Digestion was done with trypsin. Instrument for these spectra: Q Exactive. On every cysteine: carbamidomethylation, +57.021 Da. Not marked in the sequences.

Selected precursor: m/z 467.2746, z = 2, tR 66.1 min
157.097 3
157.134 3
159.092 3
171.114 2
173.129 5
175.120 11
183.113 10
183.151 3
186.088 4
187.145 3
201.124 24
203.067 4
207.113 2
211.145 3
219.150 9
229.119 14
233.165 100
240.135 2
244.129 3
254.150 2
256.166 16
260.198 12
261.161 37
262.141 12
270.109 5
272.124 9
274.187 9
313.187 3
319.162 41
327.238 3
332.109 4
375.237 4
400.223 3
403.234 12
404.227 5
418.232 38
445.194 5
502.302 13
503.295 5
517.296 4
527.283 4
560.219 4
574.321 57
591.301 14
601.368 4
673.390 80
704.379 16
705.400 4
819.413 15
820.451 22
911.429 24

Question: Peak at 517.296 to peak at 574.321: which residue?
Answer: Peak-to-peak difference 57.025; matches glycine (G), residue mass 57.021.

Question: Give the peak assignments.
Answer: 262.141 y2; 319.162 y3; 418.232 y4; 517.296 y5; 574.321 y6; 673.390 y7; 261.161 b2; 244.129 y2-H2O; 400.223 y4-H2O; 233.165 a2; 157.097 internal VG; 256.166 internal VGV; 272.124 internal VGD; 313.187 internal GVVG; 403.234 internal FVGV

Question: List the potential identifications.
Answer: LFVGVVGDK
ID confidence: 0.99